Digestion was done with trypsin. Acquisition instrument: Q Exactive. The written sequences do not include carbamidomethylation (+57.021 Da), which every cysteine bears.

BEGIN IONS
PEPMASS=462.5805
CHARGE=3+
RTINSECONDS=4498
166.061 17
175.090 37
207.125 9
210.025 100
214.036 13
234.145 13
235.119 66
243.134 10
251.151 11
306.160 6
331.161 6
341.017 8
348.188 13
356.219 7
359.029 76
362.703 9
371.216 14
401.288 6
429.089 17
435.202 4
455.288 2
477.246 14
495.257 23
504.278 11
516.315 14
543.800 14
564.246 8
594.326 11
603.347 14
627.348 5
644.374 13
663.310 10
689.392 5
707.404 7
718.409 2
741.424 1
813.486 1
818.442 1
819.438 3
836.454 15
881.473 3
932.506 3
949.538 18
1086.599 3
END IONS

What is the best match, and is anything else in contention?
AMPHLEIVFNSK
Certainty: 0.99

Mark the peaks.
175.090 a2+, 495.257 y4+, 949.538 y8+, 836.454 y7+, 477.246 y4-H2O+, 543.800 y9++, 234.145 y2+, 348.188 y3+, 594.326 y5+, 707.404 y6+, 356.219 int. LEI, 331.161 y3-NH3+, 689.392 y6-H2O+, 932.506 y8-NH3+, 1086.599 y9+, 455.288 int. LEIV, 818.442 y7-H2O+

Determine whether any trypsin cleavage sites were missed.
Zero.

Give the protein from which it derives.
Phosphatidylcholine-sterol acyltransferase (lcat, A0A1S3KMB6), residues 397 to 408.